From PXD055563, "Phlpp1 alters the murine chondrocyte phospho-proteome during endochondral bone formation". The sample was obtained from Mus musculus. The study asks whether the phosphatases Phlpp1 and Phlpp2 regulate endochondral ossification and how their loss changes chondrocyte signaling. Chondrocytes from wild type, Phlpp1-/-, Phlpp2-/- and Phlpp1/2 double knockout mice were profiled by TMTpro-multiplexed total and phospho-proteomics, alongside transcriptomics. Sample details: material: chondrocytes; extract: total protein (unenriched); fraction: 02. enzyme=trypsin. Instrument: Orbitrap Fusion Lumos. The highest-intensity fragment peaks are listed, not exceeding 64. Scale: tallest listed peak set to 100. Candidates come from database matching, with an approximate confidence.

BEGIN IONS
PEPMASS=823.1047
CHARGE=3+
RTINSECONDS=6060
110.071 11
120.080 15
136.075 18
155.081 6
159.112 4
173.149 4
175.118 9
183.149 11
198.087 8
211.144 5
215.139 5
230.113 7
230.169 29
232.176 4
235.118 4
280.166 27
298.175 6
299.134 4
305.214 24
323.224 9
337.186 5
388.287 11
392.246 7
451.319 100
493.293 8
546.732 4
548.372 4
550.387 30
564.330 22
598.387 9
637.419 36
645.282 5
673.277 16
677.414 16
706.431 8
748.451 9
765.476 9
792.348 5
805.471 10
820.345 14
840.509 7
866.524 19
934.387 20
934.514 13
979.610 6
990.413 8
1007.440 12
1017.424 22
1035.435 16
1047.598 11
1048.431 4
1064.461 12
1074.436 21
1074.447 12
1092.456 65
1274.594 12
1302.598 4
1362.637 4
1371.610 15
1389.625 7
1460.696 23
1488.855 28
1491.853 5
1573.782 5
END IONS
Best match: REEEEFNTGPLSVLTQSVK(tmtpro), 99%
Explained intensity: 62% | Backbone bonds with an ion: 13 of 18 | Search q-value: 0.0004 | From protein: Small nuclear ribonucleoprotein Sm D2 (Snrpd2, P62317) | Organism: Mus musculus | Observed mass: 2466.292 Da | Order taken from the database: R1-E5, P10-L11
Peak labels: y1 = 451.32, y2 = 550.39, y3 = 637.42, y4 = 765.48, y5 = 866.52, y6 = 979.61, b5 = 673.28, b6 = 820.35, b7 = 934.39, b8 = 1035.44, b9 = 1092.46, b9^2 = 546.73, b11 = 1302.60, b12 = 1389.63, y4-NH3 = 748.45, b8-H2O = 1017.42, b9-H2O = 1074.45, b12-H2O = 1371.61, a5 = 645.28, a6 = 792.35, a8 = 1007.44, a9 = 1064.46, a11 = 1274.59, int. GP = 155.08, int. PL-CO = 183.15, int. PL = 211.14, int. LT = 215.14, int. TQ = 230.11, int. PLS-H2O = 280.17, int. PLS = 298.18, imm(F) = 120.08, whole tag = 305.21